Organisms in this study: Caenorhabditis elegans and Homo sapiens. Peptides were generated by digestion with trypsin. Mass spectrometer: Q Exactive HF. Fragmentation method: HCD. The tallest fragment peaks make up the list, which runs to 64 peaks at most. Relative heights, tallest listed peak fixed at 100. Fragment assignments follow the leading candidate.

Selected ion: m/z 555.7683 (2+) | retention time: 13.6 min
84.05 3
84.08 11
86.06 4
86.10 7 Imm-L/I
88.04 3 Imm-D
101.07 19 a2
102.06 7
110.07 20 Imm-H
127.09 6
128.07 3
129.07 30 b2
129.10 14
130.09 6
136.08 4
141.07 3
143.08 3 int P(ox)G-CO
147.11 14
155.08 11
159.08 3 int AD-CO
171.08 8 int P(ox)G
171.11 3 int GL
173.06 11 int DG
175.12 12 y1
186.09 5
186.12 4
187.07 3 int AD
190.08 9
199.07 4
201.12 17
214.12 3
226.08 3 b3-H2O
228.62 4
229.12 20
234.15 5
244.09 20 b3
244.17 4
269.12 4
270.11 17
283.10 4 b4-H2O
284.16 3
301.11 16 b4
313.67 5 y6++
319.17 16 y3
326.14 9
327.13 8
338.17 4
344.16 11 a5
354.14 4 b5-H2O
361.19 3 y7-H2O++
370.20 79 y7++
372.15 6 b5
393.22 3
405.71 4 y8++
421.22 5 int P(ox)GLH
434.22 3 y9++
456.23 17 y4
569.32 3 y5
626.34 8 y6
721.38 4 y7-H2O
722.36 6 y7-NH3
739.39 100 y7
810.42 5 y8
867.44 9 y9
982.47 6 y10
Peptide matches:
* GADGAP(ox)GLHGSR (0.90)
PTMs: oxidation on P6 | Formula: C44H71N17O17 | Calculated monoisotopic mass: 1109.5214 Da | Precursor error: +0.6 ppm | Backbone bonds with an ion: 9 of 11 | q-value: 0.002 | Precursor neutral mass: 1109.522 Da